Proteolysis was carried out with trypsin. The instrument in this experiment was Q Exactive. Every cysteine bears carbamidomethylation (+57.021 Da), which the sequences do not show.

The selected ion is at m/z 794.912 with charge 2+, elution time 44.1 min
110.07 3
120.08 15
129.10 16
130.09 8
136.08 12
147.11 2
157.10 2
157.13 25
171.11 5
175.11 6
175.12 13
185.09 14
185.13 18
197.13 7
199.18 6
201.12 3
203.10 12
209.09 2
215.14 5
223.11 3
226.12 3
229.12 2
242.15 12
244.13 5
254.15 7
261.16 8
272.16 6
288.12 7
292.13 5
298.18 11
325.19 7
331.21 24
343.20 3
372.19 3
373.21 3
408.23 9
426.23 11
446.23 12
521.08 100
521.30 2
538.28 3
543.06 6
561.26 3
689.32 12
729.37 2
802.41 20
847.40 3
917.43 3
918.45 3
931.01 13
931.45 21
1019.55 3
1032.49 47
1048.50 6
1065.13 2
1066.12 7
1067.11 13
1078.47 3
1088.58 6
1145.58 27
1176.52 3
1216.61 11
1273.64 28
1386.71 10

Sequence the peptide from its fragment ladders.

Precursor neutral mass is 1587.809 Da (m/z 794.912, charge state 2+).

The y ladder begins at 19.018 (water plus a proton) and is read from the C-terminus:
y1 175.12: +156.10 = R
y(n) 331.21: +156.09 = perhaps R, or G + V (order unknown)
y(n) 446.23: +115.02 = D
y(n) 561.26: +115.03 = D
y(n) 689.32: +128.06 = Q
y(n) 802.41: +113.09 = L/I
y(n) 931.45: +129.04 = E
y(n) 1032.49: +101.04 = T
y(n) 1145.58: +113.09 = L/I
y(n) 1216.61: +71.03 = A
y(n) 1273.64: +57.03 = G
y(n) 1386.71: +113.07 = L/I
Last y ion to MH+: 202.11 = a mass that would fit T + T

For the b series, read from the N-terminus and start from a proton (1.007):
b2 203.10: +202.09 = perhaps A + M, or T + T (order unknown)
b4 373.21: +170.11 = perhaps A + V, or G + L/I (order unknown)

Sequence with mass gaps: (202.09 Da)LGALTELQDD(156.09 Da)R. Mass does not tell L from I, so L stands for either.

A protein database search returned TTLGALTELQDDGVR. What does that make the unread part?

202.09 Da is TT, whose residues add up to 202.095.
156.09 Da is GV, whose residues add up to 156.090.
The whole peptide comes to 1587.810 Da, against 1587.809 measured.

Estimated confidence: 0.99
Peak labels:
m/z 175.12: y1
m/z 331.21: y3
m/z 446.23: y4
m/z 561.26: y5
m/z 689.32: y6
m/z 802.41: y7
m/z 931.45: y8
m/z 1032.49: y9
m/z 1145.58: y10
m/z 1216.61: y11
m/z 1273.64: y12
m/z 1386.71: y13
m/z 203.10: b2
m/z 373.21: b4
m/z 185.09: b2-H2O
m/z 298.18: b3-H2O
m/z 426.23: b5-H2O
m/z 175.11: a2
m/z 129.10: GV-CO internal
m/z 157.10: GV internal
m/z 157.13: AL-CO internal
m/z 171.11: LG internal
m/z 185.13: AL internal
m/z 197.13: TL-H2O internal
m/z 215.14: TL internal
m/z 242.15: LQ internal
m/z 254.15: TLG-H2O internal
m/z 272.16: TLG internal
m/z 343.20: TLGA internal